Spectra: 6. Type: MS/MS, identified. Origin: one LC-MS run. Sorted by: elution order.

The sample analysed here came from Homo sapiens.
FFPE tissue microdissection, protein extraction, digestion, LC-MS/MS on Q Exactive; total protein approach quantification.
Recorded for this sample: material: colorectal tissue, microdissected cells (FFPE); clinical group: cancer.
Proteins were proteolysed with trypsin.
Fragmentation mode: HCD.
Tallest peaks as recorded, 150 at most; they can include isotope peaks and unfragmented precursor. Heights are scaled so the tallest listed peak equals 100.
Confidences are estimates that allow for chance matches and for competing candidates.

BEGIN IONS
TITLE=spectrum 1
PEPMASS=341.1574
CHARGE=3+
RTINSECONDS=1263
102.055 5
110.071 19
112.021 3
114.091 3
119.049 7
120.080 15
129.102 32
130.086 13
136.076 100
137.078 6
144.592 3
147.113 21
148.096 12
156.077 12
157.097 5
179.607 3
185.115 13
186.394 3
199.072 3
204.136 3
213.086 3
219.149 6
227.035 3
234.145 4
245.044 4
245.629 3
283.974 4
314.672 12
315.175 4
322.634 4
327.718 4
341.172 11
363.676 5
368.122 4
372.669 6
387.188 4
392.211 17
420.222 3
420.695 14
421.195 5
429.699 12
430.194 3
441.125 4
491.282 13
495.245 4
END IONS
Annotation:
- y1, 147.113
- y2, 234.145
- y4, 392.211
- y5, 491.282
- y6(2+), 314.672
- y8(2+), 429.699
- y1-H2O, 129.102
- y1-NH3, 130.086
- y7-NH3(2+), 363.676
- y8-H2O(2+), 420.695
- internal VG, 157.097
- internal DN(+0.98)H, 368.122
- H immonium, 110.071
- Y immonium, 136.076
- Y immonium 13C, 137.078
- y6(2+) 13C, 315.175
- y8-H2O(2+) 13C, 421.195
Best hit: YDN(+0.98)HVGTSK
Certainty: confident, 99%
Runners-up: none in contention
Chemical formula: C43H64N12O17 | Calculated mass: 1020.4512 Da | Error: -0.8 ppm

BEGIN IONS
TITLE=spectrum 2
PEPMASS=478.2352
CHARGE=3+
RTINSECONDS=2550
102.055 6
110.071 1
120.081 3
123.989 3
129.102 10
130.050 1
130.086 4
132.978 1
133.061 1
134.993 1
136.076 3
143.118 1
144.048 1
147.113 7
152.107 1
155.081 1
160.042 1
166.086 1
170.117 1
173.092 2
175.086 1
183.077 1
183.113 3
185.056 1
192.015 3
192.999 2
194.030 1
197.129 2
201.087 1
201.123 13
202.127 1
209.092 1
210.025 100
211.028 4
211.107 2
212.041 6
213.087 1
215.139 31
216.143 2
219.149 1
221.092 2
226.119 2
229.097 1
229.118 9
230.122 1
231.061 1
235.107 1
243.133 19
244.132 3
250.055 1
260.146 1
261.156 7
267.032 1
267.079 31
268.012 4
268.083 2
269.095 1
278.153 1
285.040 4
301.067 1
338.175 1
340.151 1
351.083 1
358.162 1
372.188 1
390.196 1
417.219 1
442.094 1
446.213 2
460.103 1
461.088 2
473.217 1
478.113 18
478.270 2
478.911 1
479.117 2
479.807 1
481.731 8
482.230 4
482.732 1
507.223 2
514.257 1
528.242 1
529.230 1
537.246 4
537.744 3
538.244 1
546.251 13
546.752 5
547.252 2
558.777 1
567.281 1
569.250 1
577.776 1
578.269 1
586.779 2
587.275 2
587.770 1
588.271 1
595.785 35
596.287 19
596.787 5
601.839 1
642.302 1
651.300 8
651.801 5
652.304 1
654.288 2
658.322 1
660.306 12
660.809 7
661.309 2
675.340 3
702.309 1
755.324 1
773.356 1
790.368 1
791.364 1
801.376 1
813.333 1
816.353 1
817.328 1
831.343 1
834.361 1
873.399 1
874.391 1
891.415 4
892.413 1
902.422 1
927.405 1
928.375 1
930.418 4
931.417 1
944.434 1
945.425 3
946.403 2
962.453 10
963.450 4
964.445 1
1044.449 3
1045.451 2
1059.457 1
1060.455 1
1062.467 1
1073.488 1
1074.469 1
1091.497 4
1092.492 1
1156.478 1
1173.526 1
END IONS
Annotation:
- y1, 147.113
- y2, 261.156
- y3, 390.196
- y5, 675.340
- y5(2+), 338.175
- y6, 790.368
- y7, 891.415
- y7(2+), 446.213
- y8, 962.453
- y8(2+), 481.731
- y9, 1091.497
- y9(2+), 546.251
- y10(2+), 595.785
- y11(2+), 660.306
- b2, 243.133
- b10(2+), 586.779
- y1-H2O, 129.102
- y1-NH3, 130.086
- y2-NH3, 244.132
- y3-H2O, 372.188
- y7-H2O, 873.399
- y7-NH3, 874.391
- y8-H2O, 944.434
- y8-NH3, 945.425
- y8-NH3(2+), 473.217
- y9-H2O, 1073.488
- y9-NH3, 1074.469
- y9-H2O(2+), 537.246
- y11-H2O(2+), 651.300
- a2, 215.139
- internal AT-H2O, 155.081
- internal AT, 173.092
- internal Q(+0.98)A, 201.087
- internal EV-CO, 201.123
- internal EV-H2O, 211.107
- internal EV, 229.118
- internal EVQ(+0.98)-H2O, 340.151
- internal EVQ(+0.98), 358.162
- E immonium, 102.055
- internal EV-CO 13C, 202.127
- a2 13C, 216.143
- internal EV 13C, 230.122
- y8(2+) 13C, 482.230
- y8(2+) 13C2, 482.732
- y9-H2O(2+) 13C, 537.744
- y9-H2O(2+) 13C2, 538.244
- y9(2+) 13C, 546.752
- y9(2+) 13C2, 547.252
- b10(2+) 13C, 587.275
- y10(2+) 13C, 596.287
- y10(2+) 13C2, 596.787
- y11-H2O(2+) 13C, 651.801
- y11-H2O(2+) 13C2, 652.304
- y11(2+) 13C, 660.809
- y11(2+) 13C2, 661.309
- y6 13C, 791.364
- y7 13C, 892.413
- y8 13C, 963.450
- y9 13C, 1092.492
Best hit: LEVQ(+0.98)ATDREENK
Certainty: confident, 99%
Runners-up: none in contention
Chemical formula: C58H97N17O25 | Calculated mass: 1431.6842 Da | Error: -0.3 ppm

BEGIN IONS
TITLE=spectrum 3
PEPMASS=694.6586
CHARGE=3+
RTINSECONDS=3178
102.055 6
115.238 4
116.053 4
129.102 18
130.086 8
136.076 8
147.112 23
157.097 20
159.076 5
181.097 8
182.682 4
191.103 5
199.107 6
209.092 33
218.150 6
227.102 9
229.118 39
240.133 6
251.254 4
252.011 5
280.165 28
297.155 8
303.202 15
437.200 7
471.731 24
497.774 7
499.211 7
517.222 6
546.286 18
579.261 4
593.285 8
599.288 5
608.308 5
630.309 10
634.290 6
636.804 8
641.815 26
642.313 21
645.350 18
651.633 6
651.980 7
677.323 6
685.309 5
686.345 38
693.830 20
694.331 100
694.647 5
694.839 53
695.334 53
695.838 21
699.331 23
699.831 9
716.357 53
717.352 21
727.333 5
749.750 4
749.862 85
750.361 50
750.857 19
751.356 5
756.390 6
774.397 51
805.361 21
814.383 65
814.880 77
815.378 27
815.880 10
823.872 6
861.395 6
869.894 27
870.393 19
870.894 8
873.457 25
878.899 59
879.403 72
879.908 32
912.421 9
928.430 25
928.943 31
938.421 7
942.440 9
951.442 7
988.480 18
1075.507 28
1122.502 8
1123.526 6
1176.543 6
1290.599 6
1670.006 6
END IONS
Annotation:
- y1, 147.112
- y2, 218.150
- y7, 716.357
- y9, 942.440
- y9(2+), 471.731
- y12(2+), 641.815
- y13(2+), 699.331
- y14(2+), 749.862
- y15(2+), 814.383
- y16(2+), 878.899
- y17(2+), 928.430
- b2, 227.102
- b6, 685.309
- y1-H2O, 129.102
- y1-NH3, 130.086
- y15-H2O(2+), 805.361
- y16-H2O(2+), 869.894
- b2-H2O, 209.092
- b4-H2O, 437.200
- b8-H2O, 938.421
- b10-H2O, 1122.502
- b15-H2O(2+), 823.872
- a1, 102.055
- a2, 199.107
- internal VE, 229.118
- internal PSNEA, 499.211
- y12(2+) 13C, 642.313
- y13(2+) 13C, 699.831
- y14(2+) 13C, 750.361
- y14(2+) 13C2, 750.857
- y14(2+) 13C3, 751.356
- y15(2+) 13C, 814.880
- y15(2+) 13C2, 815.378
- y15(2+) 13C3, 815.880
- y16-H2O(2+) 13C, 870.393
- y16-H2O(2+) 13C2, 870.894
- y16(2+) 13C, 879.403
- y16(2+) 13C2, 879.908
Best hit: EPVEETDRPSPEPSNEAAK
Certainty: confident, 99%
Runners-up: none in contention
Chemical formula: C86H136N24O36 | Calculated mass: 2080.9549 Da | Error: -0.4 ppm

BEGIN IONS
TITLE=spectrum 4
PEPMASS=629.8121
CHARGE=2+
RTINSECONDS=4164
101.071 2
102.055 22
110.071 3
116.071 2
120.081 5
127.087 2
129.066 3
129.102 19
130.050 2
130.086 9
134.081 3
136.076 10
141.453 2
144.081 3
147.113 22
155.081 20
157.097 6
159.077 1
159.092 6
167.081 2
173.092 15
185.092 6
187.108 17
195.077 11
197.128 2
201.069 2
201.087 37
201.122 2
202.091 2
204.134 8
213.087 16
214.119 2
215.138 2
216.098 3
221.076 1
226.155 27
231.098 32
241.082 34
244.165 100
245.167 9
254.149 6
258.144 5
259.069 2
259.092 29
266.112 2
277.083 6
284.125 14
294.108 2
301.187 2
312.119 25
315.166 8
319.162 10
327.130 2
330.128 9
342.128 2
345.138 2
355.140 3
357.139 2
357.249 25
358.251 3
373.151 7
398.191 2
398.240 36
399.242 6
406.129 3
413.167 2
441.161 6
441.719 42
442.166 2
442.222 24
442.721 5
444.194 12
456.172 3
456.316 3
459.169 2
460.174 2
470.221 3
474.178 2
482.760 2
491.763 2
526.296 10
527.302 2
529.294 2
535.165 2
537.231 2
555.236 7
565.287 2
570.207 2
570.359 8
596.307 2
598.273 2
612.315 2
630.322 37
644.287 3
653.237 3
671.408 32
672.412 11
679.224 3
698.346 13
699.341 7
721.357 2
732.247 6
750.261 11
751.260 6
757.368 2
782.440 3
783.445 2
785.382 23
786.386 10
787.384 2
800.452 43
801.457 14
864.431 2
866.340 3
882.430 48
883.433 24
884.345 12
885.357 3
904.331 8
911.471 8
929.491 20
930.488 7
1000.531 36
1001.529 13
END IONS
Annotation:
- y1, 147.113
- y2, 244.165
- y3, 357.249
- y4, 456.316
- y5, 570.359
- y6, 671.408
- y7, 800.452
- y8, 929.491
- y9, 1000.531
- y10(2+), 565.287
- b2, 259.092
- b3, 330.128
- b4, 459.169
- y1-H2O, 129.102
- y1-NH3, 130.086
- y2-H2O, 226.155
- y7-H2O, 782.440
- y8-H2O, 911.471
- y9-H2O(2+), 491.763
- b2-H2O, 241.082
- b3-H2O, 312.119
- b4-H2O, 441.161
- b5-H2O, 570.207
- a1, 102.055
- a2, 231.098
- internal EA-CO, 173.092
- internal EA, 201.087
- internal NV, 214.119
- internal TN, 216.098
- internal TNV, 315.166
- internal ETN-H2O, 327.130
- internal ETN, 345.138
- internal EA 13C, 202.091
- y2 13C, 245.167
- y3 13C, 358.251
- b4-H2O 13C, 442.166
- y6 13C, 672.412
- y7-H2O 13C, 783.445
- y7 13C, 801.457
- y8 13C, 930.488
- y9 13C, 1001.529
Best hit: EEAEETNVLPK
Certainty: confident, 99%
Runners-up: none in contention
Chemical formula: C53H87N13O22 | Calculated mass: 1257.6089 Da | Error: +0.6 ppm

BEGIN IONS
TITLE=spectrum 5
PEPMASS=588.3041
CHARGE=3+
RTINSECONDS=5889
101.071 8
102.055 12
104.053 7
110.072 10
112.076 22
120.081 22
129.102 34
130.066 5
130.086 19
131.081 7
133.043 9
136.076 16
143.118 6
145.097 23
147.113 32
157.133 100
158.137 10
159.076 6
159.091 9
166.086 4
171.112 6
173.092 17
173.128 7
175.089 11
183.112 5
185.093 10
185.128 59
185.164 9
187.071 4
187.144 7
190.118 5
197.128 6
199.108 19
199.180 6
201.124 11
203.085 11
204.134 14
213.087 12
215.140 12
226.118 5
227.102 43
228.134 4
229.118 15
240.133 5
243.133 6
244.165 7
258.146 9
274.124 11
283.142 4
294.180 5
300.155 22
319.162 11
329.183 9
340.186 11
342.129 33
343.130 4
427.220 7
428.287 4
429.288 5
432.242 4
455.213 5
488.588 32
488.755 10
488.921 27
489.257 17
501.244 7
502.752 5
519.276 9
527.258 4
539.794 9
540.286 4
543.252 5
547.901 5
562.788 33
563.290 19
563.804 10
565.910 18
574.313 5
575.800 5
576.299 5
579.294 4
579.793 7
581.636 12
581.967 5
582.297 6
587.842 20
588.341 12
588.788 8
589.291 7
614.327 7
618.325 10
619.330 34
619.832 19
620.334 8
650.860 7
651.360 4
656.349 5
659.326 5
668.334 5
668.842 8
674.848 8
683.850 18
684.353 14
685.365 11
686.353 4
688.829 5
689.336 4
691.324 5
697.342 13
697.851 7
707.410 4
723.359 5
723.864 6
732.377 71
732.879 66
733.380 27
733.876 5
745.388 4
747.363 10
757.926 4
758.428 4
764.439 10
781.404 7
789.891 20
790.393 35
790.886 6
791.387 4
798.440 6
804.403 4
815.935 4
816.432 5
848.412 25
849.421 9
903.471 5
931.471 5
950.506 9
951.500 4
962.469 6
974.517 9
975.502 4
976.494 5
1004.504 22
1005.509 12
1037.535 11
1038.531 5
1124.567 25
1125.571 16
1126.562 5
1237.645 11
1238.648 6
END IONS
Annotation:
- y1, 147.113
- y6, 764.439
- y8, 950.506
- y9, 1037.535
- y9(2+), 519.276
- y10, 1124.567
- y10(2+), 562.788
- y11, 1237.645
- y11(2+), 619.330
- y12(2+), 683.850
- y13(2+), 732.377
- y13(3+), 488.588
- y14(2+), 789.891
- b2, 185.128
- b3, 300.155
- y1-H2O, 129.102
- y1-NH3, 130.086
- y2-NH3, 258.146
- y12-H2O(2+), 674.848
- y13-NH3(2+), 723.864
- a2, 157.133
- parent-H2O(3+), 582.297
- internal PEI, 340.186
- internal DPE, 342.129
- internal PEIS, 427.220
- internal LDPE, 455.213
- Q immonium, 101.071
- E immonium, 102.055
- Y immonium, 136.076
- a2 13C, 158.137
- internal DPE 13C, 343.130
- y13(3+) 13C, 488.921
- y13(3+) 13C2, 489.257
- y10(2+) 13C, 563.290
- y11(2+) 13C, 619.832
- y11(2+) 13C2, 620.334
- y12(2+) 13C, 684.353
- y13(2+) 13C, 732.879
- y13(2+) 13C2, 733.380
- y13(2+) 13C3, 733.876
- y9 13C, 1038.531
- y10 13C, 1125.571
- y11 13C, 1238.648
Best hit: ALDPEISSGEGLRYQK
Certainty: confident, 99%
Runners-up: none in contention
Chemical formula: C76H123N21O27 | Calculated mass: 1761.8897 Da | Error: +0.4 ppm
Another precursor seems to contribute: MAALTDAIQDK [z=2] - b2 203.085, b3 274.124, y7 790.393, y8 903.471, y9 974.517

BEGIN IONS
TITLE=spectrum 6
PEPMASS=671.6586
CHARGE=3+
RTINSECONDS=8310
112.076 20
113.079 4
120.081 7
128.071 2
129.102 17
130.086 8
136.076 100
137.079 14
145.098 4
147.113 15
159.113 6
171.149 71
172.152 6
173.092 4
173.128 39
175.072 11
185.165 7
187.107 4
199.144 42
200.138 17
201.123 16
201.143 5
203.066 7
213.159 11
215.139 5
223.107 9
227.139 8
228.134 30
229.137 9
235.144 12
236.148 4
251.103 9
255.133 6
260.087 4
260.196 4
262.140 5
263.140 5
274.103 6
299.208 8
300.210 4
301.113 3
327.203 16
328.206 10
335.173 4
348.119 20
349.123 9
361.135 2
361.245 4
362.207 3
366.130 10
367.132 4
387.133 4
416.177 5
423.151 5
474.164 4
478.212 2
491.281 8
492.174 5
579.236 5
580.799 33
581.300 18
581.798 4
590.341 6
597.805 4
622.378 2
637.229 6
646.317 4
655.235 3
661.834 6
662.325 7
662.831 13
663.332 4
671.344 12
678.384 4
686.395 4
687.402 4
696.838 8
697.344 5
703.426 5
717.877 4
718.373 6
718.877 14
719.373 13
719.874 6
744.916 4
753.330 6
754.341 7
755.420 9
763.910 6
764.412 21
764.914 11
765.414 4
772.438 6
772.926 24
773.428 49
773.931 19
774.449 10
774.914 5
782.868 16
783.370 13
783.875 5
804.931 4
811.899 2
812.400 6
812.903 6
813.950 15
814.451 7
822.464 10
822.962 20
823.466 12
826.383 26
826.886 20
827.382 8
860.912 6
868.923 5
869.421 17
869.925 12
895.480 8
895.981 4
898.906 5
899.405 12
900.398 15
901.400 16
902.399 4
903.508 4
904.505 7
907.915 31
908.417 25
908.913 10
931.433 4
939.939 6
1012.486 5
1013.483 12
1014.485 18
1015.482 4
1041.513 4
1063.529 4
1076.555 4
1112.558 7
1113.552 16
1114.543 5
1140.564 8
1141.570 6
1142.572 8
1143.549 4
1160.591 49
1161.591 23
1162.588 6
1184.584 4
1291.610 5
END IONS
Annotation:
- y1, 147.113
- y3, 335.173
- y4, 491.281
- y5, 590.341
- y6, 703.426
- y8, 903.508
- y9, 1063.529
- y10, 1160.591
- y10(2+), 580.799
- y11(2+), 646.317
- y12(2+), 696.838
- y14(2+), 782.868
- y15(2+), 826.383
- y16(2+), 907.915
- b2, 199.144
- b3, 362.207
- y1-H2O, 129.102
- y1-NH3, 130.086
- y2-NH3, 187.107
- y6-NH3, 686.395
- y10-H2O, 1142.572
- y16-H2O(2+), 898.906
- y16-NH3(2+), 899.405
- a2, 171.149
- internal SGD, 260.087
- internal GDT, 274.103
- internal DTM, 348.119
- internal SGDT, 361.135
- internal PC(+57.02)E, 387.133
- internal YSGD, 423.151
- Y immonium, 136.076
- Y immonium 13C, 137.079
- a2 13C, 172.152
- internal DTM 13C, 349.123
- y10(2+) 13C, 581.300
- y10(2+) 13C2, 581.798
- y12(2+) 13C, 697.344
- y14(2+) 13C, 783.370
- y14(2+) 13C2, 783.875
- y15(2+) 13C, 826.886
- y15(2+) 13C2, 827.382
- y16(2+) 13C, 908.417
- y16(2+) 13C2, 908.913
- y10 13C, 1161.591
- y10 13C2, 1162.588
Best hit: VVYSGDTMPC(+57.02)EALVRMGK
Certainty: confident, 99%
Runners-up: none in contention
Chemical formula: C85H141N23O27S3 | Calculated mass: 2011.9529 Da | Error: +0.5 ppm